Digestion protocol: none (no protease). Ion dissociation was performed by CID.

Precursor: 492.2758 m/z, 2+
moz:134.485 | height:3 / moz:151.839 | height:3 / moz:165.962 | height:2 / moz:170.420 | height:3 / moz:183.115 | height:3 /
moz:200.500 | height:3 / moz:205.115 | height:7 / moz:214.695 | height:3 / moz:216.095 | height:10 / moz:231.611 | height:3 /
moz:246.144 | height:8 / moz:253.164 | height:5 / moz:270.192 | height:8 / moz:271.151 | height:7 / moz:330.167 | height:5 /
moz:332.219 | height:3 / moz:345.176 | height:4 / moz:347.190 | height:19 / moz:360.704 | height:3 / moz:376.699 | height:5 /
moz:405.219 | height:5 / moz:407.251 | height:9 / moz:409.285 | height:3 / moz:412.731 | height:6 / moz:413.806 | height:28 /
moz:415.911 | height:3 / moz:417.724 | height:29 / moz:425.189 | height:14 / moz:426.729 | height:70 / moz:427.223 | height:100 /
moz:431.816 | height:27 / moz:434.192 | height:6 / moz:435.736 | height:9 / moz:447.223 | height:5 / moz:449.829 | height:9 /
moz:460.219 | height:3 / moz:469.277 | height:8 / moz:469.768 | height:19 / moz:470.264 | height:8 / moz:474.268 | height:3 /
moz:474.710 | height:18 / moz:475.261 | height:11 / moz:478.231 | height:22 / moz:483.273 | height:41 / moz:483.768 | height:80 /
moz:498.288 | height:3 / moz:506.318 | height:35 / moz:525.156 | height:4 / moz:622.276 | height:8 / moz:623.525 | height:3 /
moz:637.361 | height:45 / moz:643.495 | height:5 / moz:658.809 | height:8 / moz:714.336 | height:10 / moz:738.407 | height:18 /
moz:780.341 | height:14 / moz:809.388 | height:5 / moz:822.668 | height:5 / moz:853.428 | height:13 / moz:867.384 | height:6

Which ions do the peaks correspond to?
246.144 (y2), 347.190 (y3), 478.231 (y4), 435.736 (y7 2+), 270.192 (b2), 407.251 (b3), 506.318 (b4), 637.361 (b5), 738.407 (b6), 426.729 (b7 2+), 330.167 (y3-NH3), 460.219 (y4-H2O), 853.428 (y7-NH3), 427.223 (y7-NH3 2+), 253.164 (b2-NH3), 360.704 (b6-H2O 2+), 417.724 (b7-H2O 2+), 483.273 (parent-H2O 2+), 483.768 (parent-NH3 2+)

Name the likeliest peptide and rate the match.
1. LRHVMTNL 99%

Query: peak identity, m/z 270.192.
m/z 270.192 = b2; the first 2 residues (LR), charge 1+.

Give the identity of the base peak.
m/z 427.223 is assigned as y7-NH3 2+, that is, the last 7 residues (RHVMTNL), charge 2+ after loss of ammonia.

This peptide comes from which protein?
Calmodulin-1 (CALM1, P0DP23), residues 106 to 113.

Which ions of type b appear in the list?
b2, b3, b4, b5, b6 and b7.